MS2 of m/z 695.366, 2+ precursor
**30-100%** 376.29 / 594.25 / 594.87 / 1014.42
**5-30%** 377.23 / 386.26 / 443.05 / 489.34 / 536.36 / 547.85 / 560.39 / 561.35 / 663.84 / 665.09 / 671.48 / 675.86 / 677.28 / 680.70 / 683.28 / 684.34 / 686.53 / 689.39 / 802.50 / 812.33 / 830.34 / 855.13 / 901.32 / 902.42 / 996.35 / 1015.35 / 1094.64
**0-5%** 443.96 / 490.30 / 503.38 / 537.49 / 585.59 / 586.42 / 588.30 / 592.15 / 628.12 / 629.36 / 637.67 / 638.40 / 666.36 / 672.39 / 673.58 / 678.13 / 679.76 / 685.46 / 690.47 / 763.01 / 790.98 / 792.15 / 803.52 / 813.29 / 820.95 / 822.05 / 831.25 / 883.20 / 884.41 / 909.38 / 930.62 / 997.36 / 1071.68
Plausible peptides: {"DSPC[Carbamidomethyl]QLEALK[TMT6plex]": 0.99}
Molecular formula: C56[13C]4H101N14[15N]O20S
Matched intensity: 64%
Protein: Ribonuclease inhibitor (RNH1, P13489)
Residues: 196-205
Protein's organism: Homo sapiens
Peaks accounted for: {"y(1)": 376.29, "y(1) iso1": 377.23, "y(2)": 489.34, "y(2) iso1": 490.30, "y(3)": 560.39, "y(3) iso1": 561.35, "b(5)": 588.30, "y(8)²⁺": 594.25, "y(4)-H2O": 671.48, "b(6)-H2O": 683.28, "b(6)-NH3": 684.34, "b(6)-NH3 iso1": 685.46, "parent-H2O²⁺": 686.53, "y(4)": 689.39, "y(4) iso1": 690.47, "y(5)": 802.50, "y(5) iso1": 803.52, "b(7)-H2O": 812.33, "b(7)": 830.34, "b(7) iso1": 831.25, "b(8)": 901.32, "b(8) iso1": 902.42, "y(6)": 930.62, "b(9)-H2O": 996.35, "b(9)": 1014.42, "b(9) iso1": 1015.35}

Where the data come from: The origin of the sample is Homo sapiens. The study characterises ABD957, a selective covalent inhibitor of ABHD17 depalmitoylases, and its effects on N-Ras and proteome-wide protein palmitoylation in NRAS-mutant acute myeloid leukemia cells. OCI-AML3 cells were treated with inhibitors (for example ABD957 or Palmostatin M) and metabolically labelled in situ with the alkyne fatty acid probe 17-ODYA. Labelled proteins were then enriched and quantified by LC-MS. Conditions of this sample: strain: OCI-AML3; material: cells. Enzyme used for proteolysis: trypsin. Method used for fragmentation: CID. MS2 resolution: low (0.5 m/z tolerance).